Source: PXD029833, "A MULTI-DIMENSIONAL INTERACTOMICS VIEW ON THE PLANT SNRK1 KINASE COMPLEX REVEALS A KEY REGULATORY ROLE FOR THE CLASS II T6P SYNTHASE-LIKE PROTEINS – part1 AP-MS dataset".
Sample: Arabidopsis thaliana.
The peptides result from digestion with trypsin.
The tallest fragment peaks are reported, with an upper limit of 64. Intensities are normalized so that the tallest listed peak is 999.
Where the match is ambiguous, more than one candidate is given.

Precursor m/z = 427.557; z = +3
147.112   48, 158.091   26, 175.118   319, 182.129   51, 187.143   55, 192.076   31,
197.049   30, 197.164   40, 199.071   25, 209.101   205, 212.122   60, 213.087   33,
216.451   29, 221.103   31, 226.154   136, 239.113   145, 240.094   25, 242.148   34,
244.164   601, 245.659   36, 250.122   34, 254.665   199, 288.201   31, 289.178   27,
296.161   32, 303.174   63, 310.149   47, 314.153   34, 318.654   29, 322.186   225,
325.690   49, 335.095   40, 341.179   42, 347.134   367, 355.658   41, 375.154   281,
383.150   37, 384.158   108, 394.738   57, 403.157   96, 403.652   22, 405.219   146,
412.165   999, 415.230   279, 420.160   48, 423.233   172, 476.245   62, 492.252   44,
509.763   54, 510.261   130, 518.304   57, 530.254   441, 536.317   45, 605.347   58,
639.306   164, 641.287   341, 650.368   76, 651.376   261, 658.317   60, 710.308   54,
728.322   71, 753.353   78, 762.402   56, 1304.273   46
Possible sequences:
1) LAHTLSQDGNPK (prob. 0.99)
PTMs: none | Chemical formula: C54H89N17O19 | Monoisotopic mass: 1279.6521 Da | Observed mass: 1279.649 Da | Stretches of unproven order: L1-H3, G9-N10
Matched peaks: 147.11 = y_1, 212.12 = b_4 2+, 226.15 = y_2-H2O, 244.16 = y_2, 303.17 = b_6-H2O 2+, 310.15 = internal AHT, 322.19 = b_3, 341.18 = y_3-NH3, 405.22 = b_4-H2O, 415.23 = y_4, 423.23 = b_4, 518.30 = b_5-H2O, 530.25 = y_5, 536.32 = b_5, 605.35 = b_6-H2O, 641.29 = y_6-NH3, 658.32 = y_6, 728.32 = y_7-NH3